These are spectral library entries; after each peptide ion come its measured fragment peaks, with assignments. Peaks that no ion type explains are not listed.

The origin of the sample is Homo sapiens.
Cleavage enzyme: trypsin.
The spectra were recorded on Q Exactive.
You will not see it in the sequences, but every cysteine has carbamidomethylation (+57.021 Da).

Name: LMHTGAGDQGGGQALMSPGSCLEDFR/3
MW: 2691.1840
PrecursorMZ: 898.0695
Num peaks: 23
175.119 5 y1
186.088 1 QG internal
243.107 1 QGG internal
322.186 24 y2
437.215 2 y3
504.219 2 b11-H2O^2
566.262 2 y4
597.256 2 b13-NH3^2
679.337 1 y5
783.345 2 b8
911.415 2 b9
926.397 3 y7
983.434 9 y8
1080.475 100 y9
1082.472 8 b12
1167.502 47 y10
1210.529 9 b13
1263.541 13 b14-H2O
1281.553 22 y25-NH3^2
1281.565 11 b14
1298.550 33 y11
1394.641 7 b15
1411.647 2 y12
Confidence: firm